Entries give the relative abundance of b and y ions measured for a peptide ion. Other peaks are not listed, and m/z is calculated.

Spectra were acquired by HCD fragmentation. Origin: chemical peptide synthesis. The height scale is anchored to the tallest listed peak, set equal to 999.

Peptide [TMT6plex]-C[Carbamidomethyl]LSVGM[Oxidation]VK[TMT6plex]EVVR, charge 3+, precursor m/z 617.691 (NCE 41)
175.119 999 y1
274.187 100 y2
373.256 230 y3
390.201 569 b1
430.282 80 y5^2+
479.816 150 y6^2+
502.298 120 y4
503.285 290 b2
590.317 529 b3
631.379 20 y9^2+
675.388 40 b8^2+
689.385 230 b4
731.437 40 y11^2+
739.909 70 b9^2+
746.407 340 b5
789.443 30 b10^2+
838.978 30 b11^2+
859.556 60 y5
893.442 50 b6
958.625 50 y6
1478.811 30 b9

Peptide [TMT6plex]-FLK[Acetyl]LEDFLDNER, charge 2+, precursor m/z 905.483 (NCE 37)
175.119 480 y1
304.162 90 y2
377.239 619 b1
418.204 999 y3
490.323 380 b2
509.295 20 b6^2+
533.231 90 y4
646.315 60 y5
660.428 559 b3
773.512 230 b4
793.384 709 y6
902.555 160 b5
908.411 170 y7
1017.582 440 b6
1037.453 130 y8
1150.537 170 y9
1164.650 120 b7
1277.734 30 b8
1320.643 150 y10
1392.761 110 b9
1433.727 120 y11
1506.804 10 b10
1635.847 30 b11

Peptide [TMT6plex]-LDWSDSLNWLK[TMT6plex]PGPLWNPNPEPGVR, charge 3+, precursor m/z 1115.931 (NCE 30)
428.262 250 y4
458.281 250 b2
765.397 166 y14^2+
846.419 166 b5
865.453 166 y8
909.004 999 b11^2+
944.026 83 y15^2+
979.496 83 y9
1160.578 83 b8
1241.170 83 b17^2+
1250.687 83 y20^2+
1459.742 83 b10
1529.786 416 y14

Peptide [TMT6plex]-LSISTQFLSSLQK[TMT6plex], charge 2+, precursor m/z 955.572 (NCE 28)
343.254 999 b1
376.276 950 y1
430.286 414 b2
504.334 366 y2
543.370 609 b3
617.418 268 y3
630.402 292 b4
704.450 390 y4
731.450 292 b5
791.482 609 y5
859.509 536 b6
904.567 292 y6
1006.577 390 b7
1051.635 560 y7
1119.661 390 b8
1206.693 219 b9
1280.741 366 y9
1367.773 634 y10
1534.868 317 b12
1567.889 341 y12

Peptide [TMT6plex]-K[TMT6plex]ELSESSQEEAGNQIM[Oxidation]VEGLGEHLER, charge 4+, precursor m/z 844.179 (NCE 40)
175.119 160 y1
277.656 30 y4^2+
294.218 10 b1^2+
304.162 60 y2
358.739 80 b2^2+
370.688 20 y6^2+
380.200 20 y10^3+
415.281 50 b3^2+
417.246 80 y3
427.230 20 y7^2+
455.741 30 y8^2+
458.797 60 b4^2+
520.262 10 y9^2+
523.318 250 b5^2+
554.305 240 y4
566.834 290 b6^2+
587.428 40 b1
610.350 300 b7^2+
643.314 10 y11^2+
674.380 639 b8^2+
683.347 50 y5
716.471 30 b2
738.901 999 b9^2+
740.369 300 y6
803.422 969 b10^2+
829.555 40 b3
838.941 410 b11^2+
853.453 90 y7
867.452 310 b12^2+
910.474 579 y8
916.587 20 b4
924.473 270 b13^2+
988.502 150 b14^2+
1039.517 450 y9
1045.629 80 b5
1132.661 60 b6
1138.585 390 y10
1219.693 50 b7
1285.620 100 y11
1317.670 10 b20^2+
1347.752 40 b8
1398.705 20 y12
1476.795 40 b9
1605.837 20 b10

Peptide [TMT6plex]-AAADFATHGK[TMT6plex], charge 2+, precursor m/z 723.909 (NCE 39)
301.207 400 b1
372.244 330 b2
376.276 250 y1
433.297 809 y2
443.282 220 b3
445.258 30 y6^2+
538.290 20 y8^2+
558.308 999 b4
570.356 519 y3
573.809 50 y9^2+
671.404 320 y4
705.377 330 b5
742.441 240 y5
776.414 410 b6
877.462 250 b7
889.509 430 y6
1004.536 110 y7
1014.521 120 b8
1071.542 50 b9
1075.573 120 y8
1146.610 190 y9

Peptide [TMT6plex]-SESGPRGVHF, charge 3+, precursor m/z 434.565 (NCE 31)
166.086 220 y1
303.145 80 y2
317.202 30 b1
422.230 70 b6^2+
428.725 30 y8^2+
446.245 130 b2
450.740 320 b7^2+
500.275 999 b8^2+
533.277 30 b3
568.804 440 b9^2+
590.298 70 b4
769.410 20 y7
900.474 20 b7
999.542 40 b8

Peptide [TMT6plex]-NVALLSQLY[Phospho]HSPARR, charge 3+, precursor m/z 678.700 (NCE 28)
175.119 559 y1
293.675 200 y5^2+
331.220 40 y2
344.213 80 b1
362.204 999 y6^2+
443.282 70 b2
483.719 170 y7^2+
499.310 450 y4
514.319 110 b3
540.261 200 y8^2+
586.342 300 y5
604.290 30 y9^2+
647.806 200 y10^2+
704.348 100 y11^2+
723.401 90 y6
724.879 280 b10^2+
740.487 180 b5
760.890 60 y12^2+
768.395 390 b11^2+
796.409 50 y13^2+
827.519 60 b6
852.440 50 b13^2+
930.490 390 b14^2+
955.577 70 b7
966.431 130 y7
1079.515 50 y8
1311.691 80 b9

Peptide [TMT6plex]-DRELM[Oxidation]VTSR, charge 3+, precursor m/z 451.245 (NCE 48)
175.119 999 y1
251.153 579 b2^2+
262.151 589 y2
315.674 410 b3^2+
345.197 529 b1
363.199 519 y3
372.216 250 b4^2+
445.734 30 b5^2+
462.267 400 y4
495.268 10 b6^2+
504.269 20 y8^2+
545.792 10 b7^2+
589.308 40 b8^2+
630.341 30 b3
743.425 60 b4

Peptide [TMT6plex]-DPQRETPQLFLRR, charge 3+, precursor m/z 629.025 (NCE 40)
175.119 999 y1
345.197 909 b1
363.708 60 b4^2+
428.230 50 b5^2+
442.250 40 b2
465.288 20 y7^2+
478.754 30 b6^2+
515.811 20 y8^2+
527.280 10 b7^2+
570.308 70 b3
580.333 20 y9^2+
591.309 160 b8^2+
647.851 90 b9^2+
721.385 70 b10^2+
722.413 20 y11^2+
770.939 100 y12^2+
777.927 20 b11^2+
855.452 20 b5
855.978 40 b12^2+